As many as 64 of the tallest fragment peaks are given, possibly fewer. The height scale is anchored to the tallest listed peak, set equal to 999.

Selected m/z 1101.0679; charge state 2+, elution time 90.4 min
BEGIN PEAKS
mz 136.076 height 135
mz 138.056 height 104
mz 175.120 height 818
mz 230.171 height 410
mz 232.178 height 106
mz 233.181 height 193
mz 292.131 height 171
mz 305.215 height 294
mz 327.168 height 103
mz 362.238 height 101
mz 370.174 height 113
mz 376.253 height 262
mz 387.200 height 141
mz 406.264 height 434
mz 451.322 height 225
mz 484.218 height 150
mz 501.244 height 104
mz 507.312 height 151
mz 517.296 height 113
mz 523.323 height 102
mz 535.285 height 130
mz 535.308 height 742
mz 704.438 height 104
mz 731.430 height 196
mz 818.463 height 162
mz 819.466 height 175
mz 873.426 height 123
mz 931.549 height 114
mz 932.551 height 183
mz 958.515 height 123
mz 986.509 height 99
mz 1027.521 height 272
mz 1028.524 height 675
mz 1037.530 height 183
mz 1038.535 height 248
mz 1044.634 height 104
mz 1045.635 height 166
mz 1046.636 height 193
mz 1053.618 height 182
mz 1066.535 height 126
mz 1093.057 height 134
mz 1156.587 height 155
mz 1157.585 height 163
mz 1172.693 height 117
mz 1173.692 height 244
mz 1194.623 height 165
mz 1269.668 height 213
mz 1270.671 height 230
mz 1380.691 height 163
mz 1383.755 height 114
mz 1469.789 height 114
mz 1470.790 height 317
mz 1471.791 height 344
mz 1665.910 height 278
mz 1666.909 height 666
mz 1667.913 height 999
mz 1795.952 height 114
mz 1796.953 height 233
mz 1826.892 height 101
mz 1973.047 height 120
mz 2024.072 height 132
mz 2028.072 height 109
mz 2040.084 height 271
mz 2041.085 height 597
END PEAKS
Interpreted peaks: {"136.076": "imm. Y", "175.120": "y1", "305.215": "tag ion", "376.253": "b1", "523.323": "b2", "535.285": "y5", "1037.530": "y9"}
ID: (+304.21)-AFNNAGEGVPLYESATTR
Posterior probability: 0.90
Formula: C90[13C]7H150N24[15N]2O32; Theoretical neutral mass: 2200.1085 Da; Intensity explained: 13%; Backbone bonds with an ion: 5 of 17; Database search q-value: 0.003; Taxon: Mus musculus; Order not shown by the fragments: N3-V9, P10-E13, S14-T17

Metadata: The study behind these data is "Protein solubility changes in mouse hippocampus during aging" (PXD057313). The analysed material came from Mus musculus. Recorded for this sample: run type: fraction series; material: hippocampus; fraction: 40. Proteins were proteolysed with trypsin. Setup: Orbitrap Exploris 480, HCD.